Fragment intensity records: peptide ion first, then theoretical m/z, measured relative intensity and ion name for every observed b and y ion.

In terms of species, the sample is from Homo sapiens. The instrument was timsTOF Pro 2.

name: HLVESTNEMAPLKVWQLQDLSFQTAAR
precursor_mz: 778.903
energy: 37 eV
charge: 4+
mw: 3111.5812
| m/z | intensity | annotation |
| --- | --- | --- |
| 251.1503 | 4628 | b2 |
| 317.1932 | 9999 | y3 |
| 350.2187 | 4628 | b3 |
| 391.1956 | 5029 | b7^2+ |
| 418.2408 | 5712 | y4 |
| 455.7169 | 6284 | b8^2+ |
| 479.2613 | 3142 | b4 |
| 521.2371 | 4458 | b9^2+ |
| 546.2994 | 5483 | y5 |
| 566.2933 | 2800 | b5 |
| 625.3304 | 7372 | y11^2+ |
| 667.3409 | 3257 | b6 |
| 693.3679 | 4799 | y6 |
| 725.8716 | 4855 | b13^2+ |
| 775.4058 | 4057 | b14^2+ |
| 780.3999 | 3029 | y7 |
| 781.3839 | 4570 | b7 |
| 782.3994 | 2800 | y13^2+ |
| 868.4454 | 3542 | b15^2+ |
| 893.4839 | 1771 | y8 |
| 895.9810 | 2800 | y15^2+ |
| 910.4265 | 9140 | b8 |
| 932.4747 | 5771 | b16^2+ |
| 989.0168 | 1600 | b17^2+ |
| 1001.0494 | 3427 | y17^2+ |
| 1008.5109 | 2800 | y9 |
| 1036.5680 | 1999 | y18^2+ |
| 1041.4669 | 6513 | b9 |
| 1102.0883 | 7201 | y19^2+ |
| 1110.5596 | 3427 | b19^2+ |
| 1112.5040 | 3772 | b10 |
| 1136.5695 | 3828 | y10 |
| 1249.6536 | 4172 | y11 |
| 1450.7358 | 1257 | b13 |
END

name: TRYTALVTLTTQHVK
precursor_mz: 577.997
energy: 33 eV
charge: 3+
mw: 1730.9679
| m/z | intensity | annotation |
| --- | --- | --- |
| 246.1812 | 3244 | y2 |
| 383.2401 | 4309 | y3 |
| 413.7427 | 5956 | y7^2+ |
| 421.2194 | 4946 | b3 |
| 453.7558 | 4680 | b8^2+ |
| 464.2665 | 5000 | y8^2+ |
| 511.2987 | 3669 | y4 |
| 593.3042 | 3032 | b5 |
| 612.3464 | 3669 | y5 |
| 706.3882 | 4201 | b6 |
| 713.3940 | 6381 | y6 |
| 805.4567 | 8725 | b7 |
| 826.4781 | 4946 | y7 |
| 906.5043 | 1649 | b8 |
| 927.5258 | 9999 | y8 |
| 1026.5942 | 2127 | y9 |
END

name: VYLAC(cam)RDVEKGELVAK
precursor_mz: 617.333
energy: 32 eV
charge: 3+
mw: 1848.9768
| m/z | intensity | annotation |
| --- | --- | --- |
| 263.1390 | 1151 | b2 |
| 372.7343 | 3191 | y7^2+ |
| 376.2231 | 2434 | b3 |
| 486.7899 | 2434 | y9^2+ |
| 616.3665 | 1217 | y6 |
| 617.8161 | 3322 | b10^2+ |
| 646.3268 | 1842 | b11^2+ |
| 702.3692 | 4538 | y12^2+ |
| 737.8878 | 5395 | y13^2+ |
| 744.4614 | 2007 | y7 |
| 794.4298 | 9999 | y14^2+ |
| 816.9243 | 2531 | b14^2+ |
| 873.5040 | 3420 | y8 |
| 875.9614 | 2729 | y15^2+ |
| 878.4189 | 5165 | b7 |
| 977.4873 | 888 | b8 |
| 1106.5299 | 3288 | b9 |
END

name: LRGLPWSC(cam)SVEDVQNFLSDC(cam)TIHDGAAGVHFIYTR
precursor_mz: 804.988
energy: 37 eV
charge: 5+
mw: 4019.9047
| m/z | intensity | annotation |
| --- | --- | --- |
| 405.7347 | 6269 | b7^2+ |
| 439.2299 | 2462 | y3 |
| 440.2980 | 8134 | b4 |
| 529.2660 | 7089 | b9^2+ |
| 537.3508 | 7162 | b5 |
| 552.3140 | 3581 | y4 |
| 643.3215 | 5746 | b11^2+ |
| 653.8306 | 5000 | y12^2+ |
| 699.3824 | 5673 | y5 |
| 700.8350 | 7460 | b12^2+ |
| 722.3600 | 9999 | y13^2+ |
| 723.4301 | 4775 | b6 |
| 750.3692 | 3955 | b13^2+ |
| 778.9020 | 5224 | y14^2+ |
| 810.4621 | 6269 | b7 |
| 829.4259 | 7685 | y15^2+ |
| 836.4413 | 1418 | y6 |
| 871.4200 | 7538 | b15^2+ |
| 909.4412 | 6044 | y16^2+ |
| 966.9547 | 7758 | y17^2+ |
| 970.4927 | 3955 | b8 |
| 1001.4962 | 746 | b17^2+ |
| 1010.4707 | 4253 | y18^2+ |
| 1057.5248 | 4702 | b9 |
| 1063.5684 | 1567 | y9 |
| 1067.0127 | 6567 | y19^2+ |
| 1140.5470 | 4328 | y20^2+ |
| 1156.5931 | 1493 | b10 |
| 1191.6270 | 3508 | y11 |
| 1197.5684 | 3955 | y21^2+ |
| 1261.5977 | 6640 | y22^2+ |
| 1285.6357 | 3134 | b11 |
| 1306.6538 | 2986 | y12 |
| 1400.6627 | 2837 | b12 |
| 1499.7311 | 3955 | b13 |
END

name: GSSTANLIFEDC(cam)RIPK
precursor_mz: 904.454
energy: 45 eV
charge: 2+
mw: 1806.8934
| m/z | intensity | annotation |
| --- | --- | --- |
| 147.1128 | 857 | y1 |
| 244.1656 | 9999 | y2 |
| 404.1776 | 8759 | b5 |
| 518.2205 | 9901 | b6 |
| 631.3046 | 5048 | b7 |
| 673.3814 | 7143 | y5 |
| 744.3887 | 5239 | b8 |
| 788.4083 | 7143 | y6 |
| 891.4570 | 5331 | b9 |
| 917.4509 | 8476 | y7 |
| 1064.5193 | 2285 | y8 |
| 1177.6034 | 4475 | y9 |
| 1290.6875 | 3427 | y10 |
| 1404.7303 | 6572 | y11 |
END

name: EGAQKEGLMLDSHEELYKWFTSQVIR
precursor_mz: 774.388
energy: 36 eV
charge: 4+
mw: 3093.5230
| m/z | intensity | annotation |
| --- | --- | --- |
| 386.1670 | 5112 | b4 |
| 514.2620 | 2466 | b5 |
| 518.7823 | 9999 | y8^2+ |
| 586.7844 | 867 | b11^2+ |
| 602.3621 | 3288 | y5 |
| 643.3046 | 959 | b6 |
| 698.8299 | 2922 | b13^2+ |
| 703.4097 | 3012 | y6 |
| 720.9036 | 5068 | y11^2+ |
| 763.3512 | 3881 | b14^2+ |
| 813.4101 | 2832 | b8 |
| 849.9461 | 3379 | y13^2+ |
| 850.4781 | 5161 | y7 |
| 884.4146 | 2602 | b16^2+ |
| 944.4506 | 3242 | b9 |
| 965.9462 | 2101 | b17^2+ |
| 1019.5051 | 2556 | y16^2+ |
| 1029.9937 | 4521 | b18^2+ |
| 1036.5575 | 4065 | y8 |
| 1057.5347 | 1141 | b10 |
| 1141.5674 | 3515 | y18^2+ |
| 1172.5616 | 456 | b11 |
| 1259.5936 | 2329 | b12 |
END